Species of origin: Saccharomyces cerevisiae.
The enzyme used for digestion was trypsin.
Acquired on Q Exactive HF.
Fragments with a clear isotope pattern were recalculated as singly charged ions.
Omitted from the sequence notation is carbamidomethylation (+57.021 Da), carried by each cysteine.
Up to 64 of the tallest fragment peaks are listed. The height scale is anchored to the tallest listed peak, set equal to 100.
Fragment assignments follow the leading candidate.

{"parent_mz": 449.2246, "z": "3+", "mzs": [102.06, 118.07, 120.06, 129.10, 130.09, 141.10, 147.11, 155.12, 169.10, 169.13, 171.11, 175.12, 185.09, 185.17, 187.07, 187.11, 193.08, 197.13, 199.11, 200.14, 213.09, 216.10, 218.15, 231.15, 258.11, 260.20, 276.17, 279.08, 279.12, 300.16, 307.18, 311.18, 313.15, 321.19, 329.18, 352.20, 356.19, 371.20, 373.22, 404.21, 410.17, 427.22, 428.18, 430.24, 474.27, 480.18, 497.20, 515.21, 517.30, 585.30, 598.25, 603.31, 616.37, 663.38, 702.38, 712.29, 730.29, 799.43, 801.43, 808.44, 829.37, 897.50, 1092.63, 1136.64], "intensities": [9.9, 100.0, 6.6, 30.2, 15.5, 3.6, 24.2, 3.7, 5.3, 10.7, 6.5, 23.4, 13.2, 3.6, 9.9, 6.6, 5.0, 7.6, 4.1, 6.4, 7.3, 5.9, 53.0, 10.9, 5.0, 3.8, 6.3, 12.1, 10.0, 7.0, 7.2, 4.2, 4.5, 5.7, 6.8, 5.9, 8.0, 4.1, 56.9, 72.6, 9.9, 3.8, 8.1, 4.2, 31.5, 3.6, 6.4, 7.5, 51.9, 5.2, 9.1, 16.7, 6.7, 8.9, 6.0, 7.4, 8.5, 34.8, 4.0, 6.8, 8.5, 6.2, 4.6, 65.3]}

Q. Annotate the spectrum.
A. 147.11 (y1), 218.15 (y2), 404.21 (y4), 517.30 (y5), 616.37 (y6), 213.09 (b2), 428.18 (b4), 515.21 (b5), 829.37 (b8), 129.10 (y1-H2O), 130.09 (y1-NH3), 200.14 (y2-H2O), 329.18 (y3-H2O), 410.17 (b4-H2O), 497.20 (b5-H2O), 598.25 (b6-H2O), 712.29 (b7-H2O), 185.09 (a2), 258.11 (internal-GEA), 300.16 (internal-LGE), 313.15 (internal-PSQ), 102.06 (immonium E)

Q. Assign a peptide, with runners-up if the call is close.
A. DPSQSTNVLGEAK
Match probability: 0.99

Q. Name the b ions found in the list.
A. b2, b4, b5 and b8.